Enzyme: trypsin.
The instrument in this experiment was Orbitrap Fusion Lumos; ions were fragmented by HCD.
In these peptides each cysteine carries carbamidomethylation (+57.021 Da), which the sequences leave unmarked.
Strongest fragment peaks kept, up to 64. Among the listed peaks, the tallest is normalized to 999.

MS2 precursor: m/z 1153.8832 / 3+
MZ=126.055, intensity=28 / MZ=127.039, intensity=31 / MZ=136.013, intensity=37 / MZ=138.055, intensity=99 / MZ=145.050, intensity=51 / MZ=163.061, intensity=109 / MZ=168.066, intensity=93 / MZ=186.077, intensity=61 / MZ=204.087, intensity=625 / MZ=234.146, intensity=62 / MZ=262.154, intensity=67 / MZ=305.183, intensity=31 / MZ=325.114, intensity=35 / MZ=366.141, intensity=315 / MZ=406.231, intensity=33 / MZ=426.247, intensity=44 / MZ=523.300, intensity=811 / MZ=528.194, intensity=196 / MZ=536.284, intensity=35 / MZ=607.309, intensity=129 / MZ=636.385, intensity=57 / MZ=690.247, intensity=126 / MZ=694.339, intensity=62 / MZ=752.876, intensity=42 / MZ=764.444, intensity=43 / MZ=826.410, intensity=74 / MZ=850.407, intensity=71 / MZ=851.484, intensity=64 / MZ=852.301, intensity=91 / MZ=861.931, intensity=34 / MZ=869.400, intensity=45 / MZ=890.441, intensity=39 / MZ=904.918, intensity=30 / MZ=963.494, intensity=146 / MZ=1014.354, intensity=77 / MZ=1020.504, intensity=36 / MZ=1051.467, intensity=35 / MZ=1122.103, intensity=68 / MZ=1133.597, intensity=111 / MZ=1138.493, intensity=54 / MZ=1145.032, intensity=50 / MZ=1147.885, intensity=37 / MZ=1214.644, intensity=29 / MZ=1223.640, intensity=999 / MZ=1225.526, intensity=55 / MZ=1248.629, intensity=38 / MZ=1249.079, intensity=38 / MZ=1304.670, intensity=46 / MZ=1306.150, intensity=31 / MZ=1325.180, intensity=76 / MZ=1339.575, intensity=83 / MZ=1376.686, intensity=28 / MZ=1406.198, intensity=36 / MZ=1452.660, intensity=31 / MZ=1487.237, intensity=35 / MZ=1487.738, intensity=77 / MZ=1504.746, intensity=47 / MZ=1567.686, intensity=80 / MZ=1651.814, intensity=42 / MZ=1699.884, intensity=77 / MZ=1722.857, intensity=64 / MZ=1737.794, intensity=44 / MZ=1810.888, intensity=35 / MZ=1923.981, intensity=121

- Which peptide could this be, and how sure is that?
  * [Acetyl]-SHVAVENALGLDQQFAGLDLNSSDNQSGGSTASK [very strong]

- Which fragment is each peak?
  [(234.146, "y_2"), (305.183, "y_3"), (406.231, "y_4"), (536.284, "b_5"), (607.309, "y_7"), (694.339, "y_8"), (752.876, "b_14++"), (826.410, "b_15++"), (850.407, "b_8"), (861.931, "b_16++"), (869.400, "y_18++"), (890.441, "b_17++"), (904.918, "y_19++"), (963.494, "b_9"), (1020.504, "b_10"), (1051.467, "y_11"), (1133.597, "b_11"), (1138.493, "y_12"), (1147.885, "parent-H2O+++"), (1225.526, "y_13"), (1248.629, "b_12"), (1249.079, "y_25++"), (1339.575, "y_14"), (1376.686, "b_13"), (1452.660, "y_15"), (1504.746, "b_14"), (1567.686, "y_16"), (1651.814, "b_15"), (1722.857, "b_16"), (1737.794, "y_18")]

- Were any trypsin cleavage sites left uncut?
  Zero missed sites.

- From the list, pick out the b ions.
  b5, b8, b9, b10, b11, b12, b13, b14, b15, b16 and b17.

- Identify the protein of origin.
  ATP-dependent RNA helicase DDX3X (DDX3X, O00571, Homo sapiens), residues 2 to 35; the same sequence is also encoded elsewhere (other genes: 2).